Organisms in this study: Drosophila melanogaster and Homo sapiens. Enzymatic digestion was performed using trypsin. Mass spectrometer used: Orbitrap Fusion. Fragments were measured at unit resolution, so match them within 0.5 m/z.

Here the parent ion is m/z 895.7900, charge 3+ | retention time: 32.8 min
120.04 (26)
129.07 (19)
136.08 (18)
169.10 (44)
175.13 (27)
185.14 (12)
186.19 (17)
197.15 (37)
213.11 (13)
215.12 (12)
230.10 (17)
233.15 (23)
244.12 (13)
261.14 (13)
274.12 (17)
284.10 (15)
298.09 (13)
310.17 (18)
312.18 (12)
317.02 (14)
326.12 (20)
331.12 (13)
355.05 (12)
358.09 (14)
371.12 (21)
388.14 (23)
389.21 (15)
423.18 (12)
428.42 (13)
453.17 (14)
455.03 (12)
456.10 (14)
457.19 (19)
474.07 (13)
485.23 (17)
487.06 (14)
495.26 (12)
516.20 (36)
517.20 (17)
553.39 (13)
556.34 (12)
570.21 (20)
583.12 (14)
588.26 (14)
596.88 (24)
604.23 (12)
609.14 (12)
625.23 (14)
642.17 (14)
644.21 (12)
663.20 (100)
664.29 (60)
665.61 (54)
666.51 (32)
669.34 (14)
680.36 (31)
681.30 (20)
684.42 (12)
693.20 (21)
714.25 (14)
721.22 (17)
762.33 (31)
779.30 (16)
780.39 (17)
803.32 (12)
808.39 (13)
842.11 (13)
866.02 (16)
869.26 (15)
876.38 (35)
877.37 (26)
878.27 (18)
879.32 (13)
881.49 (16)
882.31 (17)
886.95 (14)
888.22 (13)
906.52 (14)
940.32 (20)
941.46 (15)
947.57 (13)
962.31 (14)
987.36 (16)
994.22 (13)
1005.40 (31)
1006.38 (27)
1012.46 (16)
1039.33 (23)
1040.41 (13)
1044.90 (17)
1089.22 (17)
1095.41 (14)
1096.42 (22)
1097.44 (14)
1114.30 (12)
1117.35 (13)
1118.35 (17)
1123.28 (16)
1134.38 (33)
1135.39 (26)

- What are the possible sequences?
  IFPVLGGANAVSNDPVEENVFQNVR 0.99

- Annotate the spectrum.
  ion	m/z
imm. F	120.04
y1	175.13
b2	261.14
y2	274.12
b3	358.09
y3-17	371.12
y3	388.14
b4	457.19
y4	516.20
y4 isotope	517.20
b5	570.21
y5	663.20
y6	762.33
y13^2	780.39
y7	876.38
y8-18	987.36
y8	1005.40
y9	1134.38
y9 isotope	1135.39

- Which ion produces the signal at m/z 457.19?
  The signal at m/z 457.19 is annotated b4: the first 4 residues (IFPV), charge 1+.